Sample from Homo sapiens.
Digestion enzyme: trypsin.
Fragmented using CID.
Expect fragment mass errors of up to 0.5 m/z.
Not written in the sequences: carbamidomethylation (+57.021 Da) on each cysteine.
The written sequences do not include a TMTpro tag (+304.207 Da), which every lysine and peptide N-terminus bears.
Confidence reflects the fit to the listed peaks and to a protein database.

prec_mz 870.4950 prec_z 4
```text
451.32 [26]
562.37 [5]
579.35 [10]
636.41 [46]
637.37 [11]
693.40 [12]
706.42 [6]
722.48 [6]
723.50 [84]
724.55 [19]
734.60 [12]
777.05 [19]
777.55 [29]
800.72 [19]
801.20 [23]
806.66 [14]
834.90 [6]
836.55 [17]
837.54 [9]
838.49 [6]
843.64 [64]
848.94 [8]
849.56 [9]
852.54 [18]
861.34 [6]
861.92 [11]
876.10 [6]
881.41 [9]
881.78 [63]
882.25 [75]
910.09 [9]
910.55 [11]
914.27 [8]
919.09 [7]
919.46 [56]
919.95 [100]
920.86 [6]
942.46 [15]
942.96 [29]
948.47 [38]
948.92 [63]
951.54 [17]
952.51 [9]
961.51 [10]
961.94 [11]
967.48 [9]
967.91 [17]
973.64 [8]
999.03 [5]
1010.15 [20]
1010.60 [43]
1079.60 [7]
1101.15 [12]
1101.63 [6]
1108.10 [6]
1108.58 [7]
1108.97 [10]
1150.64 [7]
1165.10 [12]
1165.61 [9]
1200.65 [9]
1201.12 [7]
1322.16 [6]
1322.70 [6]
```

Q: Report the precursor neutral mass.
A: 3477.951 Da, where the mass equals 4 times (m/z − 1.00728).

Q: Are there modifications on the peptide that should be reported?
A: None to report.

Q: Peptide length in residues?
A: Residues: 21.

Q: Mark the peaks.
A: 451.32 -> y1 +K; 579.35 -> y2 +Q; 636.41 -> y3 +G; 723.50 -> y4 +S; 836.55 -> y5 +I; 951.54 -> y6 +D; 1079.60 -> y7 +Q; 1150.64 -> y8 +A; 942.46 -> y15^2; 693.40 -> b4^2; 1101.15 -> b12^2; 734.60 -> b12^3; 1165.10 -> b13^2 +Q; 1200.65 -> b14^2 +A; 843.64 -> b15^3 +Q; 1322.16 -> b16^2 +D; 882.25 -> b16^3; 1010.60 -> b20^3; 562.37 -> y2-17; 706.42 -> y4-17; 919.95 -> b8^2 or b17^3; 948.47 -> b9^2 or b18^3; 637.37 -> y3+i; 724.55 -> y4+i; 837.54 -> y5+i; 952.51 -> y6+i

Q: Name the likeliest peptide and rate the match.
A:
  KSEKPLENGTGFQAQDISGQK - 0.99

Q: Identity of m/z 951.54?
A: m/z 951.54 corresponds to y6, i.e. the last 6 residues (DISGQK), charge 1+.